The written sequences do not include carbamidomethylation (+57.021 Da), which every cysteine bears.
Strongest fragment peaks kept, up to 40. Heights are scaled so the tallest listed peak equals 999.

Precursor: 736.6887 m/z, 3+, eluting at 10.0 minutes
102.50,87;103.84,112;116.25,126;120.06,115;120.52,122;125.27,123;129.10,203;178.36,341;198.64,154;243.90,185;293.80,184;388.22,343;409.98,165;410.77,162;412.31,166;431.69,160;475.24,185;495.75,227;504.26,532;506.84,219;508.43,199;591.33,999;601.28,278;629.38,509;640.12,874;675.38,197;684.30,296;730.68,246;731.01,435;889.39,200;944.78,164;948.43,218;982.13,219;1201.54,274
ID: GGKAHRGTQNPSQDQGNSPSGK (possible)
Measured neutral mass: 2207.044 Da
Fragment ions:
m/z 388.22: y4
m/z 475.24: y5
m/z 889.39: y9
m/z 1201.54: y12
m/z 601.28: y12^2+
m/z 504.26: b10^2+
m/z 129.10: y1-H2O
m/z 495.75: b10-NH3^2+
m/z 730.68: precursor-H2O^3+
m/z 731.01: precursor-NH3^3+

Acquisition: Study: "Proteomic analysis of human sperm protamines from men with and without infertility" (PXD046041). organism=Homo sapiens. The sample: material: sperm; extract: acid-extracted protamines, gel bands of protamine 1 and 2. Protease for the digest: trypsin. Instrument used: Orbitrap Fusion Lumos.